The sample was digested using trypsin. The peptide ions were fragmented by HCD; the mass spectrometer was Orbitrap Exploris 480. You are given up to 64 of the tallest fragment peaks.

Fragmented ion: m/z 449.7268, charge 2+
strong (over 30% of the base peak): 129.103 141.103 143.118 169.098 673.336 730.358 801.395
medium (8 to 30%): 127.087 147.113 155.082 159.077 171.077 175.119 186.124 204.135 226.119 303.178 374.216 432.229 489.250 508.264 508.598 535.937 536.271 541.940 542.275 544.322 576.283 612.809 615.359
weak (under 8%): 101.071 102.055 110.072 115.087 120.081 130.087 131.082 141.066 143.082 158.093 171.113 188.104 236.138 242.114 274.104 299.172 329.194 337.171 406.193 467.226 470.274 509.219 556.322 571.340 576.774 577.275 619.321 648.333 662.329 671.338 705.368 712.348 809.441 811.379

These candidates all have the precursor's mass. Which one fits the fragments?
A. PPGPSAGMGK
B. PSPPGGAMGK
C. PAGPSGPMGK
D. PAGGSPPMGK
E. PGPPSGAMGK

C: PAGPSGPMGK. b and y ions that find a matching peak: 3 for A, 3 for B, 12 for C, 10 for D and 4 for E.

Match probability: 99%
What each peak is: 730.36 = y8 | 801.40 = y9 | 141.10 = a2 | 169.10 = b2 | 129.10 = y1-H2O | 673.34 = y7 | 226.12 = b3 | 204.14 = y2 | 127.09 = int GP-CO | 155.08 = int GP | 489.25 = y5 | 432.23 = y4 | 576.28 = y6 | 147.11 = y1 | 186.12 = y2-H2O | 337.17 = y7^2 | 467.23 = b6 | 712.35 = y8-H2O | 130.09 = y1-NH3 | 242.11 = int GPS